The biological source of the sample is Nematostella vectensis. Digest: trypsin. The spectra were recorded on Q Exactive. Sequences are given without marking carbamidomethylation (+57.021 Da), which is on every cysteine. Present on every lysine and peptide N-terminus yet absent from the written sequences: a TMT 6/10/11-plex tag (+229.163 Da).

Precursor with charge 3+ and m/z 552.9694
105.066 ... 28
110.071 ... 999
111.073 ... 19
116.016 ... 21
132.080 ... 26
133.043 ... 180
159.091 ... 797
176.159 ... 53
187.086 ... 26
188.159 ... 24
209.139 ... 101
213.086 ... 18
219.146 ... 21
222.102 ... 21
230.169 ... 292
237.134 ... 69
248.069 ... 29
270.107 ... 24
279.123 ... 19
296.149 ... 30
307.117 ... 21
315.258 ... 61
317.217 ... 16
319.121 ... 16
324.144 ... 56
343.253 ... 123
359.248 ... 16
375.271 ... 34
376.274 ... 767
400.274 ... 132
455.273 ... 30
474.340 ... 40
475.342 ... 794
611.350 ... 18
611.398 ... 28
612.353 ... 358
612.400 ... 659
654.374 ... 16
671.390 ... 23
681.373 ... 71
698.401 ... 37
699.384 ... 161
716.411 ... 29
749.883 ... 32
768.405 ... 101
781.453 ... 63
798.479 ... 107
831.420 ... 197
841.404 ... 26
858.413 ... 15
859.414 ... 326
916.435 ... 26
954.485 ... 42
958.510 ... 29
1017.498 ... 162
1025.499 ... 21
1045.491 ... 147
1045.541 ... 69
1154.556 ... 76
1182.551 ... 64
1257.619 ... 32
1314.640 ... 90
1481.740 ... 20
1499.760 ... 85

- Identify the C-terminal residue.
  Lysine, written K.

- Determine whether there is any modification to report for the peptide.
  None.

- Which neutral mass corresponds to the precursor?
  The value is 1655.886 Da, the product of (m/z − 1.00728) and 3.

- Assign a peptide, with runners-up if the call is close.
  LGPDSCWHVK
P(correct): 99%
Lower-ranked matches: none

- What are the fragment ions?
  110.07: imm H | 111.07: imm H 13C | 133.04: imm C(cam) | 159.09: imm W | 209.14: internal HV-CO | 213.09: internal PD | 230.17: cleaved tag | 237.13: internal HV | 248.07: internal SC | 270.11: internal GPD | 296.15: internal WH-CO | 315.26: a1 | 324.14: internal WH | 343.25: b1 | 359.25: y1-NH3 | 376.27: y1 | 400.27: b2 | 475.34: y2 | 612.35: b4 | 612.40: y3 | 671.39: a5 | 681.37: b5-H2O | 699.38: b5 | 781.45: y4-NH3 | 798.48: y4 | 831.42: a6 | 841.40: b6-H2O | 859.41: b6 | 958.51: y5 | 1017.50: a7 | 1045.49: b7 | 1045.54: y6 | 1154.56: a8 | 1182.55: b8 | 1257.62: y8 | 1314.64: y9

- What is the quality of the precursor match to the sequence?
  From the calculated m/z, 552.9693, an error of +0.3 ppm follows.

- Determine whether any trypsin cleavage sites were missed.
  It has none.